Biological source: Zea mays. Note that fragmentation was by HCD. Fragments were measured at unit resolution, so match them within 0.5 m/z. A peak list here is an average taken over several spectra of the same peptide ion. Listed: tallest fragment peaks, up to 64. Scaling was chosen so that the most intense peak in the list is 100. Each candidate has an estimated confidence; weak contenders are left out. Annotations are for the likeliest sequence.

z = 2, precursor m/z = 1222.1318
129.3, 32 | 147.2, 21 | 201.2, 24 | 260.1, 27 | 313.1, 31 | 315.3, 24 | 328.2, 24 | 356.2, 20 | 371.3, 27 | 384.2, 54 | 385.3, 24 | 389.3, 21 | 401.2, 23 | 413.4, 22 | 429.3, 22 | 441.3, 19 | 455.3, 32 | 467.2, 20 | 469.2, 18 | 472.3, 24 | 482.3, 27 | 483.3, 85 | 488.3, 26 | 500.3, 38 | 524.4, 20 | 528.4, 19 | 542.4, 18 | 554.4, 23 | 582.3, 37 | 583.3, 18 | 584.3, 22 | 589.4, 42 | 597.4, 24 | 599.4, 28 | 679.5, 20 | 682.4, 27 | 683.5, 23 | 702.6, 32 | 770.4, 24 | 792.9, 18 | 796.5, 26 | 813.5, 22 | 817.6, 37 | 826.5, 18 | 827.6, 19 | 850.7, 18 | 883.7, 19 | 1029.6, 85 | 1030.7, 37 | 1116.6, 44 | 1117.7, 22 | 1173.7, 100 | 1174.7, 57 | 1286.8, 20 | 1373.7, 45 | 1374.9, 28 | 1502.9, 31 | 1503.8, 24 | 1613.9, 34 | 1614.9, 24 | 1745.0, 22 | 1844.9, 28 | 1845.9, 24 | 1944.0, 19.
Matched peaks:
ion	m/z
y1 +K	147.2
y2 +I	260.1
y3 +E	389.3
y4 +V	488.3
y5 +T	589.4
y6 +I	702.6
y7 +D	817.6
y9 +PD	1029.6
y10 +S	1116.6
y11 +G	1173.7
y12 +L	1286.8
y13 +S	1373.7
y14 +E	1502.9
y17 +TIQ	1844.9
y18 +V	1944.0
b5	401.2
b6 +V	500.3
b7 +V	599.4
b9 +TI	813.5
y1-H2O	129.3
y3-H2O	371.3
b4-NH3	313.1
b5-NH3	384.2
b6-H2O	482.3
b6-NH3	483.3
b7-NH3	582.3
b8-H2O	682.4
b9-NH3	796.5
a6	472.3
b7-NH3 13C	583.3
y9 13C	1030.7
y10 13C	1117.7
y11 13C	1174.7
y13 13C	1374.9
y14 13C	1503.8
y17 13C	1845.9
Possible peptides: {"ANSGAVVTIQESLGSPDDITVEIK": 0.99}
Modifications: none
Molecular formula: C104H175N27O40
Theoretical neutral mass: 2442.2490 Da
Cleavages seen: 17 of 23
Order not fixed by the main ion series: A1-A5, T8-I9, P16-D17